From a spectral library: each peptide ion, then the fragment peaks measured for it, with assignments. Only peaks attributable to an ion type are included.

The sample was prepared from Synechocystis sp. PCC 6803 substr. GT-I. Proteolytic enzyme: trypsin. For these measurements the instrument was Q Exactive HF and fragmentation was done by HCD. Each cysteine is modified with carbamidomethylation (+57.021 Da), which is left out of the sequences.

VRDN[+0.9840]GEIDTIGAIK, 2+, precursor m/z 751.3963
129.102	20	y1-18
130.086	21	y1-17
147.113	43	y1
197.129	7	TI-18 internal
215.139	15	TI internal
225.123	4	EI-18 internal
239.150	7	b2-17
243.134	8	EI internal
256.177	6	b2
260.197	26	y2
331.234	8	y3
371.204	8	b3
388.255	23	y4
486.231	100	b4
492.226	3	b9-18^2+
501.230	12	b9^2+
501.339	4	y5
548.767	4	b10-18^2+
577.279	7	b11-18^2+
586.283	14	b11^2+
602.388	21	y6
621.803	8	b12^2+
672.295	7	b6
742.393	7	parent-18^2+
742.889	11	parent-17^2+
900.408	27	b8
983.445	8	b9-18
1001.455	25	b9
1016.563	46	y10
1114.539	8	b10
1171.565	14	b11
1214.601	10	a12
1242.596	46	b12
1246.622	7	y12
1327.686	11	a13
1355.678	20	b13
Confidence: 99%